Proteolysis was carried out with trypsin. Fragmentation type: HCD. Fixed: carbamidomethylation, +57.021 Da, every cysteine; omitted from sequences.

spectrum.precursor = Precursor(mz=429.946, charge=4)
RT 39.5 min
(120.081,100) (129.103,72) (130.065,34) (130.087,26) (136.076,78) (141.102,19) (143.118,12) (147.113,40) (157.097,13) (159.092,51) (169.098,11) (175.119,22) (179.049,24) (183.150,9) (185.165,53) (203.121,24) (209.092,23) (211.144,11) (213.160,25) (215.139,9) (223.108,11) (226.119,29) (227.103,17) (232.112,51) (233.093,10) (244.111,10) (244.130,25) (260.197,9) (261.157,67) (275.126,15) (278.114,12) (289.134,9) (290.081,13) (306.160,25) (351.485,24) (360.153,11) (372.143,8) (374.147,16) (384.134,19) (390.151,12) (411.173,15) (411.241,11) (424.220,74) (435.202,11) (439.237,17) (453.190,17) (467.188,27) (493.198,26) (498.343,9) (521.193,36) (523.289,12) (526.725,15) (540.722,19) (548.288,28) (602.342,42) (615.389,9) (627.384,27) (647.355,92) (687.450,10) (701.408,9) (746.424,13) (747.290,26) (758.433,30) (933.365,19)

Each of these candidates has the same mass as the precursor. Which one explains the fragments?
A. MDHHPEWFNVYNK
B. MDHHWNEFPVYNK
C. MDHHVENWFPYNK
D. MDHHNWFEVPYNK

MDHHPEWFNVYNK, candidate A. Series b and y, matched ions: 11 for A, 6 for B, 5 for C and 5 for D.

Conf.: 99%
Ions assigned: 120.081 F immonium, 136.076 Y immonium, 424.220 y3+, 129.103 y1-H2O+, 261.157 y2+, 159.092 W immonium, 147.113 y1+, 521.193 b4+, 467.188 b7++, 130.087 y1-NH3+, 747.290 b6+, 493.198 a4+, 244.130 y2-NH3+, 540.722 b8++, 384.134 b3+, 933.365 b7+, 374.147 b6++, 390.151 internal DHH, 523.289 y4+